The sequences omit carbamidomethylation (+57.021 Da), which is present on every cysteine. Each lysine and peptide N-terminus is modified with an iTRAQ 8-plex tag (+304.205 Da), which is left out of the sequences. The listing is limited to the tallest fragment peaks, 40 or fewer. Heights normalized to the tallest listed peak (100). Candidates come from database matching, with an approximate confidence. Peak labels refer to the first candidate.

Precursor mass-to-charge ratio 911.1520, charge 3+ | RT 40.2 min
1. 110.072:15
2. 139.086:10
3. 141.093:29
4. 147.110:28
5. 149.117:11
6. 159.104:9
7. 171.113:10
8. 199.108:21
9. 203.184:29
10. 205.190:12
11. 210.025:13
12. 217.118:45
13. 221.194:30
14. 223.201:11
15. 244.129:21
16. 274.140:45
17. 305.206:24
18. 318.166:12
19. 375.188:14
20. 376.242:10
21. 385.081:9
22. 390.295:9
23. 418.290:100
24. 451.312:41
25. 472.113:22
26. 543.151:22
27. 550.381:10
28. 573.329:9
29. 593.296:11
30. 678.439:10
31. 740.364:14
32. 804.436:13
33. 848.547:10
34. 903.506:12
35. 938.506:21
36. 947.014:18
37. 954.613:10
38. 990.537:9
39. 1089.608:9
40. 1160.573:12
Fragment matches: y1 +K = 451.312, y6 = 954.613, imm. H = 110.072
Peptide matches:
1. AEDTLTMTVAHSTDPVHGLK, probability 0.55
Precursor neutral mass: 2730.434 Da

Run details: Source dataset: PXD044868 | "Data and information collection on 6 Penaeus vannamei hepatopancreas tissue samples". The analysed material came from Penaeus vannamei. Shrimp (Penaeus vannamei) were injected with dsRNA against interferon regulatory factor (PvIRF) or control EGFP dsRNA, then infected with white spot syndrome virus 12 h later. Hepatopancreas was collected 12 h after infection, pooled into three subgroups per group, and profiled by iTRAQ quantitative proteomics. Conditions of this sample: material: hepatopancreas; treatment: white spot syndrome virus infection; time: 12 h post infection. The protease used was trypsin. Spectrometer: Q Exactive HF.